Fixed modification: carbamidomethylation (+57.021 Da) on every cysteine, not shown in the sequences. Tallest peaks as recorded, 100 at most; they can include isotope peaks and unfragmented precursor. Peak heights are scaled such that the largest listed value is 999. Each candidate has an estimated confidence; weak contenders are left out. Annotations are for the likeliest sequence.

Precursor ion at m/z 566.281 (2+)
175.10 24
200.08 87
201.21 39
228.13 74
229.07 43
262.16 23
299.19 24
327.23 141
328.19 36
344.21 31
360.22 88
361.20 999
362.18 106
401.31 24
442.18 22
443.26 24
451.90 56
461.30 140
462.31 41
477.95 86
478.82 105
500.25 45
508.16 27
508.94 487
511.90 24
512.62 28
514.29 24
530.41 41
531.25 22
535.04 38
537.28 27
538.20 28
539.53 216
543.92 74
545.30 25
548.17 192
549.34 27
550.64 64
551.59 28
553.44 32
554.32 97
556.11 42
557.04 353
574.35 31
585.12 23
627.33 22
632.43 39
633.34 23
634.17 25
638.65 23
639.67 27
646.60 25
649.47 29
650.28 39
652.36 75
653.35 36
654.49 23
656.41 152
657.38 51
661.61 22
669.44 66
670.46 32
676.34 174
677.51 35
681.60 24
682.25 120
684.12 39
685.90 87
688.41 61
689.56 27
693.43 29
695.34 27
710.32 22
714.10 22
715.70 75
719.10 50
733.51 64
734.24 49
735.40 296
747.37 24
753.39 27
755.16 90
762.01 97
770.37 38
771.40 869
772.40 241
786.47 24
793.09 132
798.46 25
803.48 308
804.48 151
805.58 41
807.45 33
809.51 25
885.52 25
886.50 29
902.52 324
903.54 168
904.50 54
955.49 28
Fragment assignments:
mz,ion
361.20,y2
771.40,b7
508.94,y8^2
557.04,prec-18^2
772.40,b7 isotope
656.41,b6
362.18,y2 isotope
657.38,b6 isotope
500.25,b4
632.43,y5
753.39,b7-18
885.52,y7-18
747.37,y6
175.10,y1
Peptide: DLRDVGDWR
Probability: 0.98
Other candidates: none close
Formula: C48H74N16O16
Monoisotopic mass: 1130.5469 Da
Bond coverage: 6 of 8
Source protein: Troponin I, fast skeletal muscle (Tnni2, P13412)
Order taken from the database: L2-R3, V5-G6

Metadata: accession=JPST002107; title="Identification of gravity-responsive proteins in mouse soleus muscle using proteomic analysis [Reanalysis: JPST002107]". The sample comes from Mus musculus. Proteomic study of mouse soleus muscle under altered gravity (spaceflight, hypergravity and hindlimb unloading) to find gravity-responsive proteins linked to muscle and bone loss. Muscles from male C57BL/6J mice were analysed against matched controls, and soluble and insoluble protein fractions appear to have been measured separately. Recorded for this sample: strain: C57BL/6J; material: soleus muscle; treatment: hypergravity. The protease used was trypsin. Measurements were performed with LTQ Orbitrap Elite as the instrument. Fragment m/z values are accurate only to about 0.5.